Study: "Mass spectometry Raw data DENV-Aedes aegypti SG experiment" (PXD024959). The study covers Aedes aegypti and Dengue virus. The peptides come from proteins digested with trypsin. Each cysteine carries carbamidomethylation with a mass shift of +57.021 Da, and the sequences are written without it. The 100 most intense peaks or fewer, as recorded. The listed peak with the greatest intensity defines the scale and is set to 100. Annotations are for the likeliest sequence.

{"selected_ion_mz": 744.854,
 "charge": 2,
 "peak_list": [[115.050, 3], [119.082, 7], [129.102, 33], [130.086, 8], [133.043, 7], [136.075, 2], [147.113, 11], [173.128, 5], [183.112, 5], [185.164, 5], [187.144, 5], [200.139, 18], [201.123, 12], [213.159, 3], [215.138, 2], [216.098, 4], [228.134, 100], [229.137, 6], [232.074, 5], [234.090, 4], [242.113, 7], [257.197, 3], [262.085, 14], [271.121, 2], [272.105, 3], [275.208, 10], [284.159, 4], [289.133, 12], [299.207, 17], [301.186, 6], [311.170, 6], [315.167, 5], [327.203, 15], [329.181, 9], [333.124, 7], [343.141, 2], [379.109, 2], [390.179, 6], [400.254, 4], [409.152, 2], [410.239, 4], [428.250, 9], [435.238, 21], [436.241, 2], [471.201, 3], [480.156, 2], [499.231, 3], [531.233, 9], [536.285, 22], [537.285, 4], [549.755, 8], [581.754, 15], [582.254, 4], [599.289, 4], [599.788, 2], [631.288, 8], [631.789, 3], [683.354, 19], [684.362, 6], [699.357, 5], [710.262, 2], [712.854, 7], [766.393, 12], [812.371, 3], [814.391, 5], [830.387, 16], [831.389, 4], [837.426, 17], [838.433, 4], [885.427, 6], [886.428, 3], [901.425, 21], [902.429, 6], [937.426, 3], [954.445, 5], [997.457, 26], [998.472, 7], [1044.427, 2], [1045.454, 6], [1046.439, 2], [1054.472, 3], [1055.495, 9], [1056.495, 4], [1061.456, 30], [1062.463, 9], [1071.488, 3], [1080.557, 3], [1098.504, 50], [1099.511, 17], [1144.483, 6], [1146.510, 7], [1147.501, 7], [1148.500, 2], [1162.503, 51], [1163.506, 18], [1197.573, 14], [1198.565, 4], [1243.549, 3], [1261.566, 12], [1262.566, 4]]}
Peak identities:
ion	m/z
y1	147.113
y2	275.208
y3	435.238
y4	536.285
y5	683.354
y6	830.387
y7	901.425
y8	1061.456
y8++	531.233
y9	1162.503
y9++	581.754
y10	1261.566
y10++	631.288
b2	115.050
b3	228.134
b4	327.203
b5	428.250
b10	1054.472
y1-H2O	129.102
y1-NH3	130.086
y2-H2O	257.197
y6-CH4SO	766.393
y6-H2O	812.371
y7-CH4SO	837.426
y8-CH4SO	997.457
y8-NH3	1044.427
y8-CH4SO++	499.231
y9-CH4SO	1098.504
y9-H2O	1144.483
y9-CH4SO++	549.755
y10-CH4SO	1197.573
y10-CH4SO++	599.289
b5-H2O	410.239
a3	200.139
a4	299.207
a5	400.254
parent-CH4SO++	712.854
internal-VT-CO	173.128
internal-VT-H2O	183.112
internal-IV-CO	185.164
internal-VT	201.123
internal-IV	213.159
internal-CA	232.074
internal-TC-CO	234.090
internal-TC	262.085
internal-CK	289.133
internal-TCA	333.124
internal-CAM(ox)	379.109
internal-TCK	390.179
internal-FTC	409.152
internal-TCAM(ox)	480.156
immonium C(cam)	133.043
b3 isotope	229.137
y3 isotope	436.241
y4 isotope	537.285
y9++ isotope	582.254
y10-CH4SO++ isotope	599.788
y10++ isotope	631.789
y5 isotope	684.362
y6 isotope	831.389
y7-CH4SO isotope	838.433
y7 isotope	902.429
y8 isotope	1062.463
y9-CH4SO isotope	1099.511
y9 isotope	1163.506
y10 isotope	1262.566
Call: GGIVTCAM(ox)FTCKK
Probability correct: 0.99
Elemental formula: C62H105N17O19S3 | Cleavages seen: 11 of 12